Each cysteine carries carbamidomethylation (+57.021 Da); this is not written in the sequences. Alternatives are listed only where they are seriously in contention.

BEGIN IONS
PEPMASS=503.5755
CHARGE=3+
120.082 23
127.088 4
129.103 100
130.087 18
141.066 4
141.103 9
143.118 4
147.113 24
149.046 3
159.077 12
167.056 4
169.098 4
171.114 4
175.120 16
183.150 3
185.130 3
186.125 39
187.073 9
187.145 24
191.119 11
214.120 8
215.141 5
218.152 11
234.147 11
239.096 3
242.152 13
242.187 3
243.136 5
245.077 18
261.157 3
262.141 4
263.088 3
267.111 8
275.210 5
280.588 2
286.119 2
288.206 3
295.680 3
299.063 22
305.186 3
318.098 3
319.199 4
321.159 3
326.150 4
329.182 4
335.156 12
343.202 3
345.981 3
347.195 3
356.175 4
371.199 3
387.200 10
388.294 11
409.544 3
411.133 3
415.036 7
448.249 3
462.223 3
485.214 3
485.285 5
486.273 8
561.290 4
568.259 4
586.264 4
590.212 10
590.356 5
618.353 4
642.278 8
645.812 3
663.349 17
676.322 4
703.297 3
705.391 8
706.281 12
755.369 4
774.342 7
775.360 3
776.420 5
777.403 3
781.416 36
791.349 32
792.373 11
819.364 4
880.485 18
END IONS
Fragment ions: 120.082 imm F; 129.103 y1-H2O; 130.087 y1-NH3; 147.113 y1; 191.119 a2; 275.210 y2; 295.680 y5²⁺; 356.175 b3; 388.294 y3; 462.223 y8²⁺; 485.214 b4; 568.259 b5-H2O; 586.264 b5; 590.356 y5; 645.812 y11²⁺; 705.391 y6; 776.420 y7
Sequence: AFHETM[+15.9949]ADSDLKK
Reliability: 99%
Other candidates: -
Protein: 26S proteasome non-ATPase regulatory subunit 2 homolog A (RPN1A, Q9SIV2); Position in protein: 102-114; Measured neutral mass: 1507.705 Da; Order taken from the database: A1-F2, S9-D10

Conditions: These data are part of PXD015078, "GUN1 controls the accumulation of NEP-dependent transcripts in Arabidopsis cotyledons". Biological source: Arabidopsis thaliana. Sample details: strain: Col-0; genotype: wild type; material: seedlings (cotyledons); treatment: lincomycin; time: 6 days after sowing; extract: soluble protein fraction. The peptides come from proteins digested with trypsin. Instrument for these spectra: Q Exactive.